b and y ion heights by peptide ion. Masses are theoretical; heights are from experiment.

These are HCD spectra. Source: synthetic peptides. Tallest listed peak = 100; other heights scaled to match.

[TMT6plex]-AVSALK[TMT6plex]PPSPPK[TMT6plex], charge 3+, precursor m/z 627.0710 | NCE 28
<peaks>
MZ:285.694, h:2, id:y3^2
MZ:301.207, h:6, id:b1
MZ:376.276, h:5, id:y1
MZ:400.276, h:6, id:b2
MZ:426.263, h:26, id:y6^2
MZ:473.328, h:4, id:y2
MZ:487.308, h:2, id:b3
MZ:514.847, h:100, id:b6^2
MZ:558.345, h:3, id:b4
MZ:563.373, h:6, id:b7^2
MZ:570.381, h:26, id:y3
MZ:604.892, h:7, id:y7^2
MZ:655.416, h:36, id:b9^2
MZ:657.413, h:4, id:y4
MZ:661.434, h:3, id:y8^2
MZ:671.429, h:4, id:b5
MZ:696.953, h:2, id:y9^2
MZ:740.469, h:6, id:y10^2
MZ:754.466, h:7, id:y5
MZ:790.003, h:6, id:y11^2
MZ:851.519, h:32, id:y6
MZ:1028.687, h:6, id:b6
</peaks>

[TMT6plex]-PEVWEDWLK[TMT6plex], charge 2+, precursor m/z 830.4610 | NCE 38
<peaks>
MZ:327.223, h:2, id:b1
MZ:376.276, h:95, id:y1
MZ:456.266, h:100, id:b2
MZ:489.360, h:31, id:y2
MZ:555.334, h:57, id:b3
MZ:675.439, h:71, id:y3
MZ:741.413, h:18, id:b4
MZ:790.466, h:20, id:y4
MZ:870.456, h:16, id:b5
MZ:919.509, h:14, id:y5
MZ:985.483, h:59, id:b6
MZ:1105.588, h:19, id:y6
MZ:1171.562, h:13, id:b7
MZ:1204.656, h:9, id:y7
MZ:1284.646, h:9, id:b8
MZ:1333.699, h:2, id:y8
</peaks>

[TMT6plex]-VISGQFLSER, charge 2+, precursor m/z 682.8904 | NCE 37
<peaks>
MZ:175.119, h:72, id:y1
MZ:304.162, h:5, id:y2
MZ:329.239, h:77, id:b1
MZ:391.194, h:9, id:y3
MZ:442.323, h:34, id:b2
MZ:504.278, h:8, id:y4
MZ:529.355, h:20, id:b3
MZ:586.376, h:15, id:b4
MZ:651.346, h:8, id:y5
MZ:714.435, h:100, id:b5
MZ:779.405, h:5, id:y6
MZ:836.426, h:22, id:y7
MZ:861.503, h:68, id:b6
MZ:923.458, h:64, id:y8
MZ:974.587, h:23, id:b7
MZ:1036.542, h:96, id:y9
MZ:1061.619, h:12, id:b8
MZ:1190.662, h:24, id:b9
</peaks>

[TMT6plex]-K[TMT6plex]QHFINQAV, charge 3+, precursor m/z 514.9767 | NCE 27
<peaks>
MZ:118.086, h:17, id:y1
MZ:189.123, h:22, id:y2
MZ:317.182, h:2, id:y3
MZ:426.776, h:20, id:b3^2
MZ:431.225, h:2, id:y4
MZ:500.311, h:34, id:b4^2
MZ:556.853, h:54, id:b5^2
MZ:613.874, h:93, id:b6^2
MZ:677.903, h:100, id:b7^2
MZ:713.422, h:46, id:b8^2
</peaks>

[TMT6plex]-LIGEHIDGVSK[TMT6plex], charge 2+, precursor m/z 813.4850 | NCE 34
<peaks>
MZ:343.254, h:100, id:b1
MZ:376.276, h:25, id:y1
MZ:456.338, h:28, id:b2
MZ:463.308, h:27, id:y2
MZ:513.360, h:10, id:b3
MZ:619.398, h:76, id:y4
MZ:642.402, h:33, id:b4
MZ:734.425, h:41, id:y5
MZ:779.461, h:32, id:b5
MZ:847.509, h:21, id:y6
MZ:892.545, h:17, id:b6
MZ:984.568, h:18, id:y7
MZ:1007.572, h:53, id:b7
MZ:1163.662, h:9, id:b9
MZ:1170.632, h:18, id:y9
MZ:1283.716, h:11, id:y10
</peaks>

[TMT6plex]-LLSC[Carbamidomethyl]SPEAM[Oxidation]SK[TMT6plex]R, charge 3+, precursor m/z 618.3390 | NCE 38
<peaks>
MZ:175.119, h:67, id:y1
MZ:266.692, h:45, id:y2^2
MZ:310.208, h:31, id:y3^2
MZ:343.254, h:100, id:b1
MZ:383.726, h:3, id:y4^2
MZ:419.244, h:47, id:y5^2
MZ:456.338, h:52, id:b2
MZ:532.292, h:9, id:y7^2
MZ:532.377, h:3, id:y2
MZ:543.370, h:35, id:b3
MZ:575.808, h:7, id:y8^2
MZ:655.823, h:4, id:y9^2
MZ:703.401, h:27, id:b4
MZ:755.881, h:15, id:y11^2
MZ:790.433, h:56, id:b5
MZ:839.949, h:8, id:b11^2
MZ:1016.528, h:24, id:b7
</peaks>

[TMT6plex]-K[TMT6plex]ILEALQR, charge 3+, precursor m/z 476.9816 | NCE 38
<peaks>
MZ:175.119, h:57, id:y1
MZ:294.218, h:25, id:b1^2
MZ:303.178, h:4, id:y2
MZ:350.760, h:21, id:b2^2
MZ:407.302, h:21, id:b3^2
MZ:416.262, h:4, id:y3
MZ:471.823, h:86, id:b4^2
MZ:487.299, h:32, id:y4
MZ:507.342, h:100, id:b5^2
MZ:563.884, h:36, id:b6^2
MZ:616.341, h:18, id:y5
MZ:627.913, h:18, id:b7^2
MZ:729.425, h:14, id:y6
MZ:842.509, h:11, id:y7
MZ:1013.676, h:4, id:b5
</peaks>

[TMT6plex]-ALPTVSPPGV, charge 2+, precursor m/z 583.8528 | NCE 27
<peaks>
MZ:272.160, h:12, id:y3
MZ:301.207, h:1, id:b1
MZ:369.213, h:100, id:y4
MZ:414.291, h:12, id:b2
MZ:456.245, h:11, id:y5
MZ:612.392, h:6, id:b4
MZ:711.460, h:19, id:b5
MZ:798.492, h:63, id:b6
</peaks>